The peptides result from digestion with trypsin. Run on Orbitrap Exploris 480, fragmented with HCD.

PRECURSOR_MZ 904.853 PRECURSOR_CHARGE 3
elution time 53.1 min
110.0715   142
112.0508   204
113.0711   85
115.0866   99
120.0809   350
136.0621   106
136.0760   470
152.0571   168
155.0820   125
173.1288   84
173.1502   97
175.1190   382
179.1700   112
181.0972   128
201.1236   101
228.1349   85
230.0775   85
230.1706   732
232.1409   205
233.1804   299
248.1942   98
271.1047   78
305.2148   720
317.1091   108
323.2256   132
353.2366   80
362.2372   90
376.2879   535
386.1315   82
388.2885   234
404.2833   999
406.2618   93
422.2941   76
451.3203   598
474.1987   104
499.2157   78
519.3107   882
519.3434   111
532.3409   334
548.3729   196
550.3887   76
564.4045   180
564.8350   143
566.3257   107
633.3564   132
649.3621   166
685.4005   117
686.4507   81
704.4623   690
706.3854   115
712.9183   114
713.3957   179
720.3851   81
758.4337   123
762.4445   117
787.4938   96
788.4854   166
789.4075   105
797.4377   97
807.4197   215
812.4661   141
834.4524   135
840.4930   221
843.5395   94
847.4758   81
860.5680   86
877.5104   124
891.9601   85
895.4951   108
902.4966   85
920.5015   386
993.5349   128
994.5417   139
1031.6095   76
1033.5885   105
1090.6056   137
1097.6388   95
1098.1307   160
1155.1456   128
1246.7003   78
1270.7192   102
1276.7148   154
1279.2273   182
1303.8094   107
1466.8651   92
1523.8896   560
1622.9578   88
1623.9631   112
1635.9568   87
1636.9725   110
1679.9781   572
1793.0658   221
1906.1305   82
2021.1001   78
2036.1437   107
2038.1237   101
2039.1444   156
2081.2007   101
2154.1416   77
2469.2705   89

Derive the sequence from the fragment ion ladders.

The precursor m/z of 904.853 at charge 3+ translates to a neutral mass of 2711.537 Da.

We read the y series from the C-terminus, starting from water plus a proton (19.018):
y1 451.3203: +432.3025 = K(+304.21)
y2 550.3887: +99.0684 = V
y4 704.4623: +154.0736 = maybe G + P; order not shown
y5 860.5680: +156.1057 = R
y? 1303.8094: +443.2414 = a gap that this step does not resolve
y? 1466.8651: +163.0557 = Y
y? 1523.8896: +57.0245 = G
y? 1622.9578: +99.0682 = V
y? 1679.9781: +57.0203 = G
y? 1793.0658: +113.0877 = L/I
y? 1906.1305: +113.0647 = L/I
Intact peptide (MH+) less the final y ion: 806.41 = a gap that this step does not resolve

b ladder (N-terminus first), start = proton (1.007):
b1 404.2833: +403.2760 = V with the terminal +304.21
b2 519.3107: +115.0274 = a mass that would fit D
b3 633.3564: +114.0457 = N
b4 720.3851: +87.0287 = S
b5 807.4197: +87.0346 = S
b6 920.5015: +113.0818 = L/I
b7 1033.5885: +113.0870 = L/I
b8 1090.6056: +57.0171 = G
b? 1246.7003: +156.0947 = maybe R, or G + V; order not shown

So far the sequence reads [TMTpro]-V<115.0274>NSSLLGVGY<443.2414>R<154.0736>VK[TMTpro], with masses in place of the unread parts. Each L may be isoleucine.

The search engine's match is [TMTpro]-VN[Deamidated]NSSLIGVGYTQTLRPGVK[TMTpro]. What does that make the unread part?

115.0274: N[Deamidated], 115.027 by calculation
443.2414: TQTL, 443.238 by calculation
154.0736: PG, 154.074 by calculation
The whole peptide comes to 2711.547 Da, against 2711.537 measured.

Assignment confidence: 0.98
Peaks accounted for:
b1+: 404.2833
b2+: 519.3107
whole tag: 305.2148
y4+: 704.4623
y1+: 451.3203
y13+: 1679.9781
y11+: 1523.8896
a1+: 376.2879
immonium Y: 136.0760
b6+: 920.5015
y13++: 840.4930
y14+: 1793.0658
b5+: 807.4197
y18++ isotope: 1098.1307
b8+: 1090.6056
b3+: 633.3564
y19++: 1155.1456
int(PG): 155.0820
y11++: 762.4445
y12+ isotope: 1623.9631
int(N[Deamidated]NS): 317.1091
y9+: 1303.8094
b7+: 1033.5885
b5-H2O+: 789.4075
int(SL): 201.1236
y18++: 1097.6388
y5-NH3+: 843.5395
y10+: 1466.8651
y12+: 1622.9578
y5+: 860.5680
b6-H2O+: 902.4966
int(N[Deamidated]N): 230.0775
int(SL-CO): 173.1288
y15+: 1906.1305
b4+: 720.3851
y4-H2O+: 686.4507
b10+: 1246.7003
y2+: 550.3887
y17-H2O++: 1031.6095